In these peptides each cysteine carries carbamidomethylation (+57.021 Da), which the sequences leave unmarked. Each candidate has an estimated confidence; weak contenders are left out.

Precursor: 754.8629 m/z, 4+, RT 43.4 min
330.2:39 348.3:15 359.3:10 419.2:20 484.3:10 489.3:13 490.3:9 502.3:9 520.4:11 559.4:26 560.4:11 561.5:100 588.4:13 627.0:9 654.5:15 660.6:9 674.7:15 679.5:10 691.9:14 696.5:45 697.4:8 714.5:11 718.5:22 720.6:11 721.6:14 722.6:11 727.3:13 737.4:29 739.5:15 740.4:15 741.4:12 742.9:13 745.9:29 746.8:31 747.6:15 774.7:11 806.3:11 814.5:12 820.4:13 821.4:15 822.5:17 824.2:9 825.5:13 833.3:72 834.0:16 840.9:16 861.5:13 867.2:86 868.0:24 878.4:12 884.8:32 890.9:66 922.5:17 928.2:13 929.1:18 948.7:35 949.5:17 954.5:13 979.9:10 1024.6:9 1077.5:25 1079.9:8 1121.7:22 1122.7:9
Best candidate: FSLATGNVSWHHDAADGEPAQEHSIALR (high)
Modifications: none
Chemical formula: C131H194N40O43
Calculated monoisotopic mass: 3015.4223 Da
Precursor mass error: +0.0 ppm
Bond coverage: 10 of 27
Source protein: PPi-type phosphoenolpyruvate carboxykinase lobe 2 domain-containing protein (L860_04555, A0A9X5LUK9)
Order taken from the database: F1-L3, G6-D16, G17-E18, A20-Q21, S24-I25, A26-R28
Marked peaks: 561.5: y10 2+; 867.2: y24 3+; 833.3: y23 3+; 890.9: y25 3+; 696.5: y6; 330.2: b3-H2O; 948.7: b18 2+; 559.4: y5; 1121.7: y10; 419.2: b4; 348.3: b3; 654.5: y12 2+; 825.5: y7; 560.4: y5 isotope; 520.4: b5; 359.3: y3; 1122.7: y10 isotope; 1024.6: y9; 502.3: b5-H2O; 697.4: y6 isotope

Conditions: The sample was obtained from Cutibacterium granulosum DSM 20700. The protease here was trypsin. The instrument in this experiment was Orbitrap Fusion Lumos; ions were fragmented by CID. Fragments were measured at unit resolution, so match them within 0.5 m/z.